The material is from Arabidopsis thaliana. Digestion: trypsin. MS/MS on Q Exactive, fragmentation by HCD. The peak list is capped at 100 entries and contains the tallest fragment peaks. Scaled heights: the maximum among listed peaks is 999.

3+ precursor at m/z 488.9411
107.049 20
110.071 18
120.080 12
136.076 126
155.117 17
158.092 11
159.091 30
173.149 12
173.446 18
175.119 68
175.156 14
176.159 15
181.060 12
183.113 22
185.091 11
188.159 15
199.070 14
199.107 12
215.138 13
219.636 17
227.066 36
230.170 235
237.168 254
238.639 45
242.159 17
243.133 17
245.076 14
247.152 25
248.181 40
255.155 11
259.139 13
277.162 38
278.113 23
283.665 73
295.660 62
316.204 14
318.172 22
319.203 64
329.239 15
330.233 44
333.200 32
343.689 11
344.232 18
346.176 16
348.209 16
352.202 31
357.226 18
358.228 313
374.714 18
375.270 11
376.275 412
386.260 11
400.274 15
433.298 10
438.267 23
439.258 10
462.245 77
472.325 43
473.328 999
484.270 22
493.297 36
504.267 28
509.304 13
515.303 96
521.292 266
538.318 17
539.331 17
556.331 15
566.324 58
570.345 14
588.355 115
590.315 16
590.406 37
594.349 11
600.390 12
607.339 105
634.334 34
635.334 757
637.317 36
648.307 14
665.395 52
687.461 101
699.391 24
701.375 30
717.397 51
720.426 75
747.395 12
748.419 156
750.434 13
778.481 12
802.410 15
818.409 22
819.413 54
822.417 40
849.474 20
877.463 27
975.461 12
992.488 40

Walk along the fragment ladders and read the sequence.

Neutral precursor mass: 1463.801 Da, from m/z 488.9411 at charge 3+.

y ions read from the C-terminal end; the starting point is water plus a proton (19.018):
y1 376.275: +357.257 = K(+229.16)
y2 473.328: +97.053 = P
y3 588.355: +115.027 = D
y4 717.397: +129.042 = E
Step from the final y ion to the whole peptide (MH+): 747.41 = residues not identified by this step

Beginning at a proton (1.007), read the b ions from the N-terminus:
b1 358.228: +357.221 = Q with the terminal +229.16
b2 521.292: +163.064 = Y
b3 635.334: +114.042 = N
b4 748.419: +113.085 = L/I
b5 877.463: +129.044 = E
b6 992.488: +115.025 = D
Last b ion to MH+ minus water: 454.31 = a gap that fits K(+229.16) + P (order open)

The matched sequence, [TMT6plex]-QYNIEDPK[TMT6plex], has a theoretical mass of 1463.803 Da. The steps do not tell L from I, so the letters chosen there are not shown by the ladders.

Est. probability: 0.99
Identified fragments: 473.328 y2; 635.334 b3; 376.275 y1; 358.228 b1; 521.292 b2; 237.168 y2++; 230.170 intact tag; 748.419 b4; 136.076 imm Y; 588.355 y3; 607.339 a3; 720.426 a4; 717.397 y4; 330.233 a1; 992.488 b6; 227.066 int. ED-H2O; 493.297 a2; 504.267 b2-NH3; 877.463 b5; 699.391 y4-H2O; 278.113 int. YN; 243.133 int. IE; 245.076 int. ED; 570.345 y3-H2O; 215.138 int. IE-CO; 975.461 b6-NH3